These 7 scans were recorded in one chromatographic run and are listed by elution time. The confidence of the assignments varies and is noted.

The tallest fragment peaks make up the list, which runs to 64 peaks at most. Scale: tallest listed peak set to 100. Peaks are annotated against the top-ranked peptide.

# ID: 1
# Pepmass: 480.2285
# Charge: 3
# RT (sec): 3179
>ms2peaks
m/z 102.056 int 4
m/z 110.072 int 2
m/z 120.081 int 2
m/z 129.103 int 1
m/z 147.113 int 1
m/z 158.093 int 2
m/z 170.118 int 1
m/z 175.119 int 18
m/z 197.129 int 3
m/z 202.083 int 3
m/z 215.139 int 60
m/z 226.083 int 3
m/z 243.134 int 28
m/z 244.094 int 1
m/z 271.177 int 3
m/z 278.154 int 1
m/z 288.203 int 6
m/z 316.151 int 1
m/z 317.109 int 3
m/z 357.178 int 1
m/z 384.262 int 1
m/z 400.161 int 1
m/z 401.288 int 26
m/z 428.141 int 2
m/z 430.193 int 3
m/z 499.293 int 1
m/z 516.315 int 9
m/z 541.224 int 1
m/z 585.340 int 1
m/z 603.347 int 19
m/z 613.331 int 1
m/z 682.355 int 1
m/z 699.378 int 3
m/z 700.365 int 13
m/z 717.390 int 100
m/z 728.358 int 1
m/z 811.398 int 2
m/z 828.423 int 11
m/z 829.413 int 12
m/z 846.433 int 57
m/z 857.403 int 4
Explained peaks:
- Imm-E, 102.056
- Imm-F, 120.081
- Imm-H, 110.072
- y2, 278.154
- y1-H2O, 129.103
- y1, 147.113
Potential peptides:
* IFDHFDVGTEMK (60%)
* another sequence or form (40%)

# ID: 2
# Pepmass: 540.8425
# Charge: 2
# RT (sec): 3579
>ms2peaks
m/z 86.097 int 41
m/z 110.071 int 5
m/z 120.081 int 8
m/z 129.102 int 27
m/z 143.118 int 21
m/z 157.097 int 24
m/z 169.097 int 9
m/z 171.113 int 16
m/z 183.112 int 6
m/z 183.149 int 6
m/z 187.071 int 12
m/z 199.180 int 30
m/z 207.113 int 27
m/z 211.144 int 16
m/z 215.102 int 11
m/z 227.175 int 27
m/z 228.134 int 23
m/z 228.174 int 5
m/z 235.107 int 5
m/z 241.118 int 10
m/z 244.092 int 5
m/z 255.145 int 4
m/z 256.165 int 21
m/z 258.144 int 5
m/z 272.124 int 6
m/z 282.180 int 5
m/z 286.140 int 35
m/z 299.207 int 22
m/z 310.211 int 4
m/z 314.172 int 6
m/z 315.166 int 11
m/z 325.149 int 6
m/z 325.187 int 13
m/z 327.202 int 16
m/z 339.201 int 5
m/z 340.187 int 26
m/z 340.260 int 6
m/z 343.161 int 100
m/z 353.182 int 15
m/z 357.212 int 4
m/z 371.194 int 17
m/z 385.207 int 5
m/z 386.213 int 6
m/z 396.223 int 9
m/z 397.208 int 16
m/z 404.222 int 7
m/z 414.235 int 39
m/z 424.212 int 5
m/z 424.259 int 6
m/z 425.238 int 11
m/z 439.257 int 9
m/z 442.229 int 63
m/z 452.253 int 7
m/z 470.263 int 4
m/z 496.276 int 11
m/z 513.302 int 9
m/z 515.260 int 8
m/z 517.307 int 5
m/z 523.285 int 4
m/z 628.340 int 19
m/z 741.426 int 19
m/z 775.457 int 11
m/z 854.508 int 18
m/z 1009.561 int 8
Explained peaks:
- Imm-L/I, 86.097
- a2, 199.180
- b2, 227.175
- y6, 741.426
- y5, 628.340
- y7, 854.508
- y4, 515.260
- b3, 340.260
- y3, 386.213
- y2-NH3, 255.145
Potential peptides:
* LLLLLENPR (99%)
Precursor error: +0.2 ppm
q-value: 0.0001
From protein: RE22408p (SmydA-7, Q5U179)

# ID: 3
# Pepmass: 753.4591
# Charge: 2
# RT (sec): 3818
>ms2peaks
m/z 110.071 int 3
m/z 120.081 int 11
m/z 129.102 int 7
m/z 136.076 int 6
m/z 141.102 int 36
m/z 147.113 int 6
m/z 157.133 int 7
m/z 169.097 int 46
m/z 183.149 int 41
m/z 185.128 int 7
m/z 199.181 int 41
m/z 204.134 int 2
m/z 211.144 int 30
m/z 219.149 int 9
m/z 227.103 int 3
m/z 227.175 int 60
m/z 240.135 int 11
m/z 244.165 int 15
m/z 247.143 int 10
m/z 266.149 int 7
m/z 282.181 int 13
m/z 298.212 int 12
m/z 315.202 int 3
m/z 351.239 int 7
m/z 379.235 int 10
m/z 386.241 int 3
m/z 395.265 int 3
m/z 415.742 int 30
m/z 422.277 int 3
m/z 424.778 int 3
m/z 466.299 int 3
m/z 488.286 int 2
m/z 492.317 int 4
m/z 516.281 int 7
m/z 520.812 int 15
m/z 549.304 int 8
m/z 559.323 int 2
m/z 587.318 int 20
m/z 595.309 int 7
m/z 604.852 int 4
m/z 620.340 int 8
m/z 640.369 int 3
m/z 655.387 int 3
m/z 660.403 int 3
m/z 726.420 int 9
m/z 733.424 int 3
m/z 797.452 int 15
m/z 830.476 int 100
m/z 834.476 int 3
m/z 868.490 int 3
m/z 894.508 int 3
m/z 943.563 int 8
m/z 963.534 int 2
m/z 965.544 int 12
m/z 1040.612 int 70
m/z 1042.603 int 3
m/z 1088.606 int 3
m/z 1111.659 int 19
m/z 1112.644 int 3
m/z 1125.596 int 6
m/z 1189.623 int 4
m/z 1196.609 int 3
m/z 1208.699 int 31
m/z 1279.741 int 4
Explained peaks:
- y8, 830.476
- y10, 1040.612
- b2, 227.175
- internal-AP, 169.097
- internal-PL-CO, 183.149
- a2, 199.181
- internal-AP-CO, 141.102
- y12, 1208.699
- internal-PL, 211.144
- y8++, 415.742
- internal-PLAYAA, 587.318
- y11, 1111.659
- y10++, 520.812
- y2, 244.165
- internal-LAP, 282.181
- b3, 298.212
- internal-APA, 240.135
- internal-PAPL, 379.235
- y5, 549.304
- y9, 943.563
- y6, 620.340
- y1-H2O, 129.102
- internal-PAP, 266.149
- internal-LA, 185.128
- internal-LA-CO, 157.133
- internal-PLAYA, 516.281
- Imm-Y, 136.076
- y1, 147.113
- y13, 1279.741
- y12++, 604.852
- internal-PLPLA, 492.317
- y13++, 640.369
- y4, 386.241
- b4, 395.265
- b5, 466.299
- y7, 733.424
- y3, 315.202
Potential peptides:
* LLAPAPLPLAYAAPK (99%)
Precursor error: +1.3 ppm
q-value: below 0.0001

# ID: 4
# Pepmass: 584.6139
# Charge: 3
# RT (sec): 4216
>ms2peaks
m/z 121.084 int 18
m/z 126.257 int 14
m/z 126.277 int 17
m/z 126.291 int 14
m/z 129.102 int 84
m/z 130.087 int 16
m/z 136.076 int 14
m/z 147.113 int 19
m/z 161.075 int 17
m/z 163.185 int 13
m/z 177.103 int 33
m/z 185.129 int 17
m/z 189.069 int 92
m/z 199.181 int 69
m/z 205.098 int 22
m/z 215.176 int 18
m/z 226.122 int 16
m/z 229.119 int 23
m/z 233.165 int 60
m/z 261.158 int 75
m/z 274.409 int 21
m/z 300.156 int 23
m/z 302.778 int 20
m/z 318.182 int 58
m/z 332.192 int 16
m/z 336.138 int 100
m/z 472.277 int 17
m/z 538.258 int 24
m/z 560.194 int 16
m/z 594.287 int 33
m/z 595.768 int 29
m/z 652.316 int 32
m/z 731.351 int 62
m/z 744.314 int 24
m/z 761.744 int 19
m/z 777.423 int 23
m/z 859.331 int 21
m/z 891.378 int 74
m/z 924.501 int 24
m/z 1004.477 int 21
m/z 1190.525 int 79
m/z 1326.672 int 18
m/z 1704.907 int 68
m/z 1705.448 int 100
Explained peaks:
- b3, 336.138
- b2, 189.069
- y1-H2O, 129.102
- y10, 1190.525
- y2, 261.158
- y7, 891.378
- y6, 731.351
- internal-GFL, 318.182
- internal-GF-CO, 177.103
- y5, 594.287
- y11++, 652.316
- y10++, 595.768
- y9++, 538.258
- internal-ID, 229.119
- internal-IDA, 300.156
- internal-GF, 205.098
- y8, 1004.477
- y1, 147.113
- internal-AL, 185.129
- a2, 161.075
- y3, 332.192
- y1-NH3, 130.087
- internal-C(+57.02)HFD, 560.194
Potential peptides:
* MGFLIDALC(+57.02)HFDANK (99%)
Precursor error: +1.6 ppm
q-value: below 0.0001
From protein: GH07286p (Dmel\CG13850, Q9VD14)

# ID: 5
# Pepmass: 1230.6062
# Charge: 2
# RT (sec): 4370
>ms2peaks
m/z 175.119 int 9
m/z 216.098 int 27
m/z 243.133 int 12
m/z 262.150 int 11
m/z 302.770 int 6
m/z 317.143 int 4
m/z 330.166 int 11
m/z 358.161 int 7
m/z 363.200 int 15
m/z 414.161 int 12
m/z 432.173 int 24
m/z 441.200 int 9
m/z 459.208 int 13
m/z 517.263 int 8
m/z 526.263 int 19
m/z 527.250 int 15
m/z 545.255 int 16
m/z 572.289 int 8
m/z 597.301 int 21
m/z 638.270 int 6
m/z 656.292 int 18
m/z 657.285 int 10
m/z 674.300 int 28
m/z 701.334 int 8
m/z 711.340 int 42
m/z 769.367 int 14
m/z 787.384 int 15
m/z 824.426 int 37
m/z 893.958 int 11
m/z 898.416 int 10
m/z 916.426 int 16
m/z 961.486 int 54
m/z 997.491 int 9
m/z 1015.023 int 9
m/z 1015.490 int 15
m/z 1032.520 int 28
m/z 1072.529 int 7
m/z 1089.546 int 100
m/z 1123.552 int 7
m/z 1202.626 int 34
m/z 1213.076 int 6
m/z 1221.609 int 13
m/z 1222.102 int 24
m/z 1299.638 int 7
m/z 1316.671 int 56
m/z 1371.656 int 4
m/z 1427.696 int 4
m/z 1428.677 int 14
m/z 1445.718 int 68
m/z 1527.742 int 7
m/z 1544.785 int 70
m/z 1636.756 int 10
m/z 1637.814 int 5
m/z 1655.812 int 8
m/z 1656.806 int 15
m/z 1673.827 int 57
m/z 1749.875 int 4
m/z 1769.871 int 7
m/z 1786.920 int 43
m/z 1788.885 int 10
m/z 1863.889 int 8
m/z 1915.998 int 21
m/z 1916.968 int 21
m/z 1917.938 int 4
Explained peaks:
- y10, 1089.546
- y14, 1544.785
- y13, 1445.718
- y15, 1673.827
- y12, 1316.671
- y8, 961.486
- y16, 1786.920
- y6, 711.340
- y7, 824.426
- y11, 1202.626
- b6, 674.300
- y9, 1032.520
- b2, 216.098
- b4, 432.173
- p-NH3++, 1222.102
- y5, 597.301
- y4, 526.263
- b6-H2O, 656.292
- b5, 545.255
- b8, 916.426
- b9, 1015.490
- y15-NH3, 1656.806
- b5-H2O, 527.250
- b7, 787.384
- y3, 363.200
- b13, 1428.677
- b7-H2O, 769.367
- p-H2O++, 1221.609
- internal-TDLE, 459.208
- b4-H2O, 414.161
- internal-LE, 243.133
- y2, 262.150
- internal-TDL, 330.166
- y16++, 893.958
- b8-H2O, 898.416
- b9-H2O, 997.491
- y1, 175.119
- y18++, 1015.023
- a5, 517.263
- y15-H2O, 1655.812
- b17, 1863.889
- y12-NH3, 1299.638
- y14-NH3, 1527.742
- y16-NH3, 1769.871
- internal-DLE, 358.161
- y19++, 1072.529
- y13-H2O, 1427.696
- b12, 1371.656
- b3, 317.143
- b18-NH3, 1917.938
- b16, 1749.875
Potential peptides:
* SQTDLELEVENLGAHLNAYTSR (99%)
Precursor error: +2.0 ppm
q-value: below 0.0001
From protein: Mitochondrial-processing peptidase subunit beta (UQCR-C1, Q9VFF0)

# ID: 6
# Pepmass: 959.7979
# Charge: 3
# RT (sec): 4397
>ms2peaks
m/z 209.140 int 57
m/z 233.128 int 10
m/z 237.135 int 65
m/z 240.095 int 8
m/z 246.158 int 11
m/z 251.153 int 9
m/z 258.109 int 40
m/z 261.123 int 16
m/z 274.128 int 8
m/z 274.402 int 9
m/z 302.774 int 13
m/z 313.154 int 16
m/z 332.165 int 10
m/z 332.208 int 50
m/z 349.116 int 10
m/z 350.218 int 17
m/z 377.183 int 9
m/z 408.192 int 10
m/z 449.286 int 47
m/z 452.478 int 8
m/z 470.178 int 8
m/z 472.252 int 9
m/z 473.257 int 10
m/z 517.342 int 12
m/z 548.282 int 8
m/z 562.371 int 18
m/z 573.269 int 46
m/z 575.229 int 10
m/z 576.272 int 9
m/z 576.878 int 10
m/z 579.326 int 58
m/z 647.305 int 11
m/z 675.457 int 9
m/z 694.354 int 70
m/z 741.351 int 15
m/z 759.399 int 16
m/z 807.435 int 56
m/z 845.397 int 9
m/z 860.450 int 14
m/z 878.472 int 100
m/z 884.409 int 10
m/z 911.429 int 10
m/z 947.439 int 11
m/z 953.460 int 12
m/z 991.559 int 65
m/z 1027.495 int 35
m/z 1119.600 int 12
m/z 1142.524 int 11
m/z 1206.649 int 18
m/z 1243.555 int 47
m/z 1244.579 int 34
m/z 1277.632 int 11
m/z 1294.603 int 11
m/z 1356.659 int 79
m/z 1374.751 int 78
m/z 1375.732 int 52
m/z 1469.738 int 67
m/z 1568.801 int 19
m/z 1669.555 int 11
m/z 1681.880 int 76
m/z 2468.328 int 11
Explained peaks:
- y8, 878.472
- y13, 1374.751
- y6, 694.354
- y9, 991.559
- y5, 579.326
- y7, 807.435
- y11, 1206.649
- y8-H2O, 860.450
- y10, 1119.600
- y2, 246.158
- b9, 947.439
- b5-H2O, 575.229
- b3, 349.116
Potential peptides:
* SC(+57.02)TPFPVTGYTYEPASQLALDAYVAR (90%)
Precursor error: +1.0 ppm
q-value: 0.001
From protein: Uncharacterized protein CG45076 (CG45076, C0HK92)

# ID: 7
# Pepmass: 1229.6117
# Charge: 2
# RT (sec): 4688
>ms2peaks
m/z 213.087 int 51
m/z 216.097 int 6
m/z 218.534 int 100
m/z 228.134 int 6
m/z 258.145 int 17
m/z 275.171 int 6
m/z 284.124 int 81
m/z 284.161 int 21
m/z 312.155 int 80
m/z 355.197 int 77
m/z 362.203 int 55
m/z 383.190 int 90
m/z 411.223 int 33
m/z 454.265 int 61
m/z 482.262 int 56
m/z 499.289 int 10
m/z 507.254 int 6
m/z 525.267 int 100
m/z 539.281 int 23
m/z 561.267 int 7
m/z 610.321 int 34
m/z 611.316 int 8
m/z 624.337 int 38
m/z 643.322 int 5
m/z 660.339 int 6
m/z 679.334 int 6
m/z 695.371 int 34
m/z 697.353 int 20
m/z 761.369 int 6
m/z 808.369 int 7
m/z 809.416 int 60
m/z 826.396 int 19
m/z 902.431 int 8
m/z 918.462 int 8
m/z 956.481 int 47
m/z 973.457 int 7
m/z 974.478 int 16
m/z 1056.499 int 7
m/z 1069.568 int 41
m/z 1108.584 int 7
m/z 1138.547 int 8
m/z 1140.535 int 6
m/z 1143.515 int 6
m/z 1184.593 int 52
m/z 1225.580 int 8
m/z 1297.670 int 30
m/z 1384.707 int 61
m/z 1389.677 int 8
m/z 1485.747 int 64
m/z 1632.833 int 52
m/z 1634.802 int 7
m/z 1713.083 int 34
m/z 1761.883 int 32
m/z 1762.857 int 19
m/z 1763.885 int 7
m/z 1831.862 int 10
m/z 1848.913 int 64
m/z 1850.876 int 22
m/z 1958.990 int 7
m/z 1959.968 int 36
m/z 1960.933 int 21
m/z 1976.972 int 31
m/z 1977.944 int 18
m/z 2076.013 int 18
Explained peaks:
- y4, 525.267
- b4, 383.190
- b3, 284.124
- internal-PDV, 312.155
- a4, 355.197
- y13, 1485.747
- y16, 1848.913
- a5, 454.265
- y12, 1384.707
- y7, 809.416
- b5, 482.262
- y3, 362.203
- y10, 1184.593
- y14, 1632.833
- internal-PD, 213.087
- y8, 956.481
- y9, 1069.568
- y5, 624.337
- y6, 695.371
- b6, 610.321
- internal-PDVV, 411.223
- y15, 1761.883
- y17, 1976.972
- y11, 1297.670
- internal-PDVVQ, 539.281
- b7, 697.353
- b8, 826.396
- y18, 2076.013
- y2-NH3, 258.145
- y16-NH3, 1831.862
- b13, 1389.677
- b10-H2O, 1056.499
- b9, 973.457
- b11-H2O, 1143.515
- internal-QS, 216.097
- b7-H2O, 679.334
- y4-H2O, 507.254
- internal-VQ, 228.134
- y2, 275.171
Potential peptides:
* APDVVQSEFTSLDLFNAVYSQK (99%)
Precursor error: +1.0 ppm
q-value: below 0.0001
From protein: Large ribosomal subunit protein mL41 (mRpL41, Q7JZM8)

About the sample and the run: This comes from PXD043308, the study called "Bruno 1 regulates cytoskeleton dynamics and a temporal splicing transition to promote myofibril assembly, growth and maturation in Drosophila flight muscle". Organism: Drosophila melanogaster. The study examines how the CELF family RNA-binding protein Bruno 1 (Bru1) controls myofibril assembly, growth and maturation and a developmental splicing transition in Drosophila indirect flight muscle. Whole-proteome label-free mass spectrometry compared control (w1118) and bru1 mutant (bru1M2) flight muscle at 72 h after puparium formation and in 1-day adults, with 4 biological replicates per genotype, alongside mRNA-Seq. Recorded for this sample: material: flight muscle. The digestion used trypsin. The instrument in this experiment was Q Exactive HF; ions were fragmented by HCD.